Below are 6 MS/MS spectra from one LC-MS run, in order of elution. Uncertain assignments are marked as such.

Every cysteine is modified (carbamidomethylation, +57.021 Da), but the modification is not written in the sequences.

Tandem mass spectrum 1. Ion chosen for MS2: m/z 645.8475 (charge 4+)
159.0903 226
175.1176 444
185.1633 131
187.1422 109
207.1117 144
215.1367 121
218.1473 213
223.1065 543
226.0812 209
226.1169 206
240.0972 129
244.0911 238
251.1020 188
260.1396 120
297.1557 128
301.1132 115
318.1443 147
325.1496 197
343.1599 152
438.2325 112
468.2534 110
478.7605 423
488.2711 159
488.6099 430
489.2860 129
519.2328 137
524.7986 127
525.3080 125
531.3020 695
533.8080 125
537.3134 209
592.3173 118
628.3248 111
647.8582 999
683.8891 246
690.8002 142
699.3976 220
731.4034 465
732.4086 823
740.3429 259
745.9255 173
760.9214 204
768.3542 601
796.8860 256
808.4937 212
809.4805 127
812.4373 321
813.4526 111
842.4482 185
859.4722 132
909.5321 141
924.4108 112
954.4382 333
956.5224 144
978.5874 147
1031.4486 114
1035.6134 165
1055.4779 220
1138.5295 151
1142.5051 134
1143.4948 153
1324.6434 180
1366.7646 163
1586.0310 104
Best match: VASSRLHTTLLDITDPQSVQQAAK picked at isotope +1 (prob. 85%); or other (prob. 15%)
Calculated mass: 2578.3715 Da
Share of listed intensity explained: 29%
Peaks accounted for:
159.0903 226 ?
175.1176 444 ?
185.1633 131 ?
187.1422 109 ?
207.1117 144 ?
215.1367 121 ?
218.1473 213 y(2)
223.1065 543 ?
226.0812 209 ?
226.1169 206 ?
240.0972 129 ?
244.0911 238 ?
251.1020 188 ?
260.1396 120 ?
297.1557 128 ?
301.1132 115 ?
318.1443 147 ?
325.1496 197 ?
343.1599 152 ?
438.2325 112 ?
468.2534 110 b(9)-H2O++
478.7605 423 y(9)++
488.2711 159 ?
488.6099 430 ?
489.2860 129 ?
519.2328 137 ?
524.7986 127 b(10)-H2O++
525.3080 125 ?
531.3020 695 ?
533.8080 125 b(10)++
537.3134 209 ?
592.3173 118 ?
628.3248 111 ?
647.8582 999 b(12)++
683.8891 246 ?
690.8002 142 ?
699.3976 220 ?
731.4034 465 y(7)
732.4086 823 y(7) 13C
740.3429 259 ?
745.9255 173 b(14)-H2O++
760.9214 204 ?
768.3542 601 ?
796.8860 256 ?
808.4937 212 ?
809.4805 127 ?
812.4373 321 b(15)++
813.4526 111 ?
842.4482 185 y(8)-NH3
859.4722 132 y(8)
909.5321 141 ?
924.4108 112 ?
954.4382 333 ?
956.5224 144 y(9)
978.5874 147 ?
1031.4486 114 ?
1035.6134 165 ?
1055.4779 220 ?
1138.5295 151 ?
1142.5051 134 ?
1143.4948 153 ?
1324.6434 180 ?
1366.7646 163 ?
1586.0310 104 ?

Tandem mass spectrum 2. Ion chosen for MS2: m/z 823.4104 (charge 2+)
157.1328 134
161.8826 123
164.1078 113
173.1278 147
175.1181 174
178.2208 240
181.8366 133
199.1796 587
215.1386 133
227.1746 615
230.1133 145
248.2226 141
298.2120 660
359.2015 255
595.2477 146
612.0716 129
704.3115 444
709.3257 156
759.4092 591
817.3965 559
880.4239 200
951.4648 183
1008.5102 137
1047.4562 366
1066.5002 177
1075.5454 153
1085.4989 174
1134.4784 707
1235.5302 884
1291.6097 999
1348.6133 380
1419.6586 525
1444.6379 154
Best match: LLALTSS[Formyl]DLGCQPSR (prob. 85%); or other (prob. 15%)
Calculated mass: 1644.8141 Da
Share of listed intensity explained: 59%
Peaks accounted for:
157.1328 134 ?
161.8826 123 ?
164.1078 113 ?
173.1278 147 ?
175.1181 174 y(1)
178.2208 240 ?
181.8366 133 ?
199.1796 587 a(2)
215.1386 133 internal LT
227.1746 615 b(2)
230.1133 145 ?
248.2226 141 ?
298.2120 660 b(3)
359.2015 255 y(3)
595.2477 146 ?
612.0716 129 ?
704.3115 444 y(6)
709.3257 156 ?
759.4092 591 ?
817.3965 559 y(7)
880.4239 200 ?
951.4648 183 ?
1008.5102 137 ?
1047.4562 366 y(9)
1066.5002 177 ?
1075.5454 153 ?
1085.4989 174 ?
1134.4784 707 y(10)
1235.5302 884 y(11)
1291.6097 999 ?
1348.6133 380 y(12)
1419.6586 525 y(13)
1444.6379 154 ?

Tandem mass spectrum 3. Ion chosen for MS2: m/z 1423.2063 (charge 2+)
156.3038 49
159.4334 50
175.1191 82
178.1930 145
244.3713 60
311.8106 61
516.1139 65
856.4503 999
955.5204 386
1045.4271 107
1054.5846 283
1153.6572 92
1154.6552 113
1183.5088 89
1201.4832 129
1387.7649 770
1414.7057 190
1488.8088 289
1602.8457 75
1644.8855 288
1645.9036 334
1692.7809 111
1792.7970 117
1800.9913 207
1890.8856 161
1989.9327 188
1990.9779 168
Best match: SVGASD[Dehydrated]GSSWEGVGVTPHVVVPAEEALAR (prob. 15%); or SVGAS[Dehydrated]DGSSWEGVGVTPHVVVPAEEALAR (prob. 5%); or SVGASDGS[Dehydrated]SWEGVGVTPHVVVPAEEALAR (prob. 5%); or SVGASDGSS[Dehydrated]WEGVGVTPHVVVPAEEALAR (prob. 5%); or other (prob. 70%)
Peaks accounted for under the best match:
156.3038 49 ?
159.4334 50 ?
175.1191 82 y(1)
178.1930 145 ?
244.3713 60 ?
311.8106 61 ?
516.1139 65 ?
856.4503 999 y(8)
955.5204 386 y(9)
1045.4271 107 b(11)
1054.5846 283 y(10)
1153.6572 92 y(11)
1154.6552 113 y(11) 13C
1183.5088 89 b(13)-H2O
1201.4832 129 ?
1387.7649 770 y(13)
1414.7057 190 precursor-NH3++
1488.8088 289 y(14)
1602.8457 75 ?
1644.8855 288 y(16)
1645.9036 334 ?
1692.7809 111 b(18)
1792.7970 117 ?
1800.9913 207 y(18)
1890.8856 161 b(20)
1989.9327 188 b(21)
1990.9779 168 ?

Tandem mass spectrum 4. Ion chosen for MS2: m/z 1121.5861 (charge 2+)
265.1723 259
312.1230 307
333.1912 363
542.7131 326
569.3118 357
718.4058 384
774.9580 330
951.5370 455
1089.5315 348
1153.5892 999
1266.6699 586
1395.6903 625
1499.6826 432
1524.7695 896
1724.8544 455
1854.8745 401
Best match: KLFETVEELSS[Formyl]PLTAHVTGR (prob. 20%); or KLFETVEELS[Formyl]SPLTAHVTGR (prob. 20%); or other (prob. 60%)
Peaks accounted for under the best match:
265.1723 259 ?
312.1230 307 ?
333.1912 363 y(3)
542.7131 326 ?
569.3118 357 y(5)
718.4058 384 b(6)
774.9580 330 ?
951.5370 455 y(9)
1089.5315 348 ?
1153.5892 999 y(11)
1266.6699 586 y(12)
1395.6903 625 y(13)
1499.6826 432 ?
1524.7695 896 y(14)
1724.8544 455 y(16)
1854.8745 401 ?

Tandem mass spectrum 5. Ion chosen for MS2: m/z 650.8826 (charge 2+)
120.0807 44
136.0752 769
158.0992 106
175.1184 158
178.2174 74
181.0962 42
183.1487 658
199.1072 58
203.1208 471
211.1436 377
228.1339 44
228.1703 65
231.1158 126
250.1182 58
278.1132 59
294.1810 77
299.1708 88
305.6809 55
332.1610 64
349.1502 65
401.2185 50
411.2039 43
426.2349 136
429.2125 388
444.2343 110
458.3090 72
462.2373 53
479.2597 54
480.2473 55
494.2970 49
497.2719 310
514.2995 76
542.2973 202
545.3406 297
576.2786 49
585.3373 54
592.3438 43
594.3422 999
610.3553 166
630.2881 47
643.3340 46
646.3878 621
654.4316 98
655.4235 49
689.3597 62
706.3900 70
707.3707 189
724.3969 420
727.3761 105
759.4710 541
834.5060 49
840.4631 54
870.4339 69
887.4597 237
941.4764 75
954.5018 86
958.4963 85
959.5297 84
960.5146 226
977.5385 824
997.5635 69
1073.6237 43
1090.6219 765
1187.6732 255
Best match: IPLW[Dioxidation]LTGSLLR (prob. 90%)
Calculated mass: 1299.7551 Da
Share of listed intensity explained: 56%
Peaks accounted for:
120.0807 44 ?
136.0752 769 ?
158.0992 106 ?
175.1184 158 y(1)
178.2174 74 ?
181.0962 42 ?
183.1487 658 a(2)
199.1072 58 ?
203.1208 471 ?
211.1436 377 b(2)
228.1339 44 ?
228.1703 65 ?
231.1158 126 ?
250.1182 58 ?
278.1132 59 ?
294.1810 77 ?
299.1708 88 ?
305.6809 55 ?
332.1610 64 internal LW[Dioxidation]
349.1502 65 ?
401.2185 50 ?
411.2039 43 ?
426.2349 136 ?
429.2125 388 internal PLW[Dioxidation]
444.2343 110 ?
458.3090 72 ?
462.2373 53 ?
479.2597 54 ?
480.2473 55 ?
494.2970 49 ?
497.2719 310 ?
514.2995 76 a(4)
542.2973 202 b(4)
545.3406 297 y(5)
576.2786 49 ?
585.3373 54 y(10)-H2O++
592.3438 43 ?
594.3422 999 y(10)++
610.3553 166 ?
630.2881 47 ?
643.3340 46 ?
646.3878 621 y(6)
654.4316 98 ?
655.4235 49 ?
689.3597 62 ?
706.3900 70 ?
707.3707 189 ?
724.3969 420 ?
727.3761 105 ?
759.4710 541 y(7)
834.5060 49 ?
840.4631 54 ?
870.4339 69 ?
887.4597 237 ?
941.4764 75 ?
954.5018 86 ?
958.4963 85 ?
959.5297 84 y(8)-H2O
960.5146 226 y(8)-NH3
977.5385 824 y(8)
997.5635 69 ?
1073.6237 43 ?
1090.6219 765 y(9)
1187.6732 255 y(10)

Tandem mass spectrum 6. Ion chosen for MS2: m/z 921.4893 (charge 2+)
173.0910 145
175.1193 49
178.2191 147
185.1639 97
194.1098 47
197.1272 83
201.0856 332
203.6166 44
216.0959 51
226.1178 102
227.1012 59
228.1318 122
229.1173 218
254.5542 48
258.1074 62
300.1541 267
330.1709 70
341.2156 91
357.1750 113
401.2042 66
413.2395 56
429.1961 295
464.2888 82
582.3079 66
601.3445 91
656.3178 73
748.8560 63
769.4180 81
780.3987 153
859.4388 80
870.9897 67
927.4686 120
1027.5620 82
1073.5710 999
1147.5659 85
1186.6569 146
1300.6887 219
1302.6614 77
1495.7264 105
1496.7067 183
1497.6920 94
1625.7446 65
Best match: AEVEINIPVT[Formyl]FHGLFK (prob. 85%); or other (prob. 15%)
Calculated mass: 1840.9723 Da
Share of listed intensity explained: 64%
Peaks accounted for:
173.0910 145 a(2)
175.1193 49 ?
178.2191 147 ?
185.1639 97 ?
194.1098 47 ?
197.1272 83 internal PV
201.0856 332 b(2)
203.6166 44 ?
216.0959 51 ?
226.1178 102 ?
227.1012 59 ?
228.1318 122 internal IN
229.1173 218 internal EV
254.5542 48 ?
258.1074 62 ?
300.1541 267 b(3)
330.1709 70 ?
341.2156 91 internal INI
357.1750 113 internal EIN
401.2042 66 a(4)
413.2395 56 ?
429.1961 295 b(4)
464.2888 82 y(4)
582.3079 66 ?
601.3445 91 y(5)
656.3178 73 b(6)
748.8560 63 ?
769.4180 81 b(7)
780.3987 153 ?
859.4388 80 y(7)-H2O
870.9897 67 ?
927.4686 120 ?
1027.5620 82 ?
1073.5710 999 y(9)
1147.5659 85 ?
1186.6569 146 y(10)
1300.6887 219 y(11)
1302.6614 77 ?
1495.7264 105 ?
1496.7067 183 ?
1497.6920 94 ?
1625.7446 65 ?

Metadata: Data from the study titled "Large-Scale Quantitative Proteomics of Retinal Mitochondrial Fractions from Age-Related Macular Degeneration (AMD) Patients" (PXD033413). In terms of species, the sample is from Homo sapiens. Proteolysis: trypsin. Mass spectrometer used: Orbitrap Fusion Lumos.